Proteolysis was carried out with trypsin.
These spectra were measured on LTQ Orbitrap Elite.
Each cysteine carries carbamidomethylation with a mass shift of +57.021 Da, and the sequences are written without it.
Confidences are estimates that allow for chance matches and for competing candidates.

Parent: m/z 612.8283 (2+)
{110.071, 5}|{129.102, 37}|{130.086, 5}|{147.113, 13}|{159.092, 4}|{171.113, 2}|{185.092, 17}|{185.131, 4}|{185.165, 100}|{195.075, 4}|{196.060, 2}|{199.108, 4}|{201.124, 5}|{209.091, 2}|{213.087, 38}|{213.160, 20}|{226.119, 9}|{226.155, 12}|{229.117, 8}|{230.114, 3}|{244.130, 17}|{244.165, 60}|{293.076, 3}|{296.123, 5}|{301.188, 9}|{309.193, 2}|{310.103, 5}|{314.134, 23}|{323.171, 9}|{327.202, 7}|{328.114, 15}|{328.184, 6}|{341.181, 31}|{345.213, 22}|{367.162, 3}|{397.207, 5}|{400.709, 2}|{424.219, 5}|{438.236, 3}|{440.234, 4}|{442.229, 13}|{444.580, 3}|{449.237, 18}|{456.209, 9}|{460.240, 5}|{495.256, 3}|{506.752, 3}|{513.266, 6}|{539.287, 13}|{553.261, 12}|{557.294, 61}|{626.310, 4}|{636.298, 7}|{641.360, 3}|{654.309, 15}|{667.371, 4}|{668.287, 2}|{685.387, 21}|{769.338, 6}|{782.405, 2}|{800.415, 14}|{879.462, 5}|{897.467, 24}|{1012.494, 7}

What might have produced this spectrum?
{"VIDPDKPDTPK": 0.99}

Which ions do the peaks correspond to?
y1-H2O: 129.102
y1-NH3: 130.086
y1: 147.113
int TP-CO: 171.113
int DP-CO: 185.092
a2: 185.165
int TP: 199.108
int ID-CO: 201.124
int DP: 213.087
b2: 213.160
y2-H2O: 226.155
int ID: 229.117
int DK: 244.130
y2: 244.165
int PDT-H2O: 296.123
int PDT: 314.134
y3-H2O: 327.202
int DPD: 328.114
b3: 328.184
int PDK: 341.181
y3: 345.213
y7^2: 400.709
int PDKP: 438.236
y8-H2O^2: 440.234
y4-H2O: 442.229
y8^2: 449.237
int DPDK: 456.209
y4: 460.240
y9^2: 506.752
y5-H2O: 539.287
int PDKPD: 553.261
y5: 557.294
int PDKPDT: 654.309
y6-H2O: 667.371
y6: 685.387
y7-H2O: 782.405
y7: 800.415
y8-H2O: 879.462
y8: 897.467
y9: 1012.494

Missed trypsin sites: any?
Missed sites: 0.